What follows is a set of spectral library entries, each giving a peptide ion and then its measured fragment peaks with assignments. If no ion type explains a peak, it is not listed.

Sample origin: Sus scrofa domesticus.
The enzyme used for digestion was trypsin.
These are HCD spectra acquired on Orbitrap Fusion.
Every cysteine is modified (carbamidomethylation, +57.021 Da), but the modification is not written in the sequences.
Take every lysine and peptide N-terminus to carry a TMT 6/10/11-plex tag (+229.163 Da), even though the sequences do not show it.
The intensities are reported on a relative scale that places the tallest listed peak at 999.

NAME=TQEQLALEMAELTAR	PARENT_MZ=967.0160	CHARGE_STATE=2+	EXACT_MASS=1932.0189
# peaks
> 158.092 89 y_1-NH3
> 175.119 437 y_1
> 201.087 41 int AE
> 229.129 43 y_2-NH3
> 230.170 999 whole tag
> 243.134 76 int LE
> 246.156 41 y_2
> 258.108 45 int QE
> 303.222 118 a_1
> 330.177 52 y_3-NH3
> 331.217 218 b_1
> 332.127 45 int EMA
> 431.281 53 a_2
> 459.275 171 b_2
> 460.286 191 y_4
> 560.320 100 a_3
> 588.317 273 b_3
> 688.379 98 a_4
> 716.375 351 b_4
> 791.405 192 y_7
> 801.463 62 a_5
> 829.458 268 b_5
> 900.494 247 b_6
> 920.449 108 y_8
> 958.006 125 precursor-H2O++
> 958.502 169 precursor-NH3++
> 1013.576 90 b_7
> 1033.526 113 y_9
> 1104.563 182 y_10
> 1142.617 156 b_8
> 1217.649 72 y_11
> 1345.702 79 y_12
> 1473.733 40 b_11
> 1474.745 47 y_13
$$$$
ID confidence: secure, 99%

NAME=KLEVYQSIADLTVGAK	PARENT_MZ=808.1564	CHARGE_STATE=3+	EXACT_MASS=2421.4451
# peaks
> 136.075 77 imm Y
> 173.128 143 int SI-CO
> 201.123 80 int SI
> 230.170 427 whole tag
> 292.129 47 int YQ
> 300.155 51 int IAD
> 376.275 567 y_1
> 415.281 637 b_3++
> 447.313 219 y_2
> 464.815 395 b_4++
> 504.334 999 y_3
> 546.347 360 b_5++
> 587.427 132 b_1
> 603.402 598 y_4
> 610.375 721 b_6++
> 644.887 649 b_7-H2O++
> 653.892 871 b_7++
> 700.512 59 b_2
> 701.430 176 b_8-H2O++
> 701.930 177 b_8-H2O++ iso1
> 704.450 500 y_5
> 710.433 162 b_8++
> 745.952 146 b_9++
> 746.453 168 b_9++ iso1
> 794.458 81 b_10-H2O++
> 794.954 89 b_10-NH3++
> 803.465 769 b_10++
> 817.534 214 y_6
> 829.555 128 b_3
> 860.007 48 b_11++
> 901.525 71 b_12-H2O++
> 902.028 89 b_12-H2O++ iso1
> 928.621 170 b_4
> 932.562 225 y_7
> 1003.596 227 y_8
> 1091.686 153 b_5
> 1219.735 57 b_6
> 1306.771 59 b_7
$$$$
ID confidence: secure, 99%

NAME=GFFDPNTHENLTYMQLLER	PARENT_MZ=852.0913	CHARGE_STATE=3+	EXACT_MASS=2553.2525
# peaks
> 110.071 434 imm H
> 120.081 97 imm F
> 136.076 74 imm Y
> 175.119 208 y_1
> 230.170 679 whole tag
> 287.191 58 b_1
> 434.260 115 b_2
> 564.276 48 b_8-H2O++
> 581.327 112 b_3
> 658.390 45 y_5
> 694.825 107 b_10++
> 696.355 999 b_4
> 789.425 75 y_6
> 792.886 46 b_12-H2O++
> 793.403 76 b_5
> 907.452 130 b_6
> 952.491 133 y_7
> 980.505 46 a_7
> 990.487 84 b_7-H2O
> 1008.499 145 b_7
> 1053.537 214 y_8
> 1166.618 70 y_9
> 1280.665 144 y_10
> 1409.707 85 y_11
$$$$
ID confidence: secure, 99%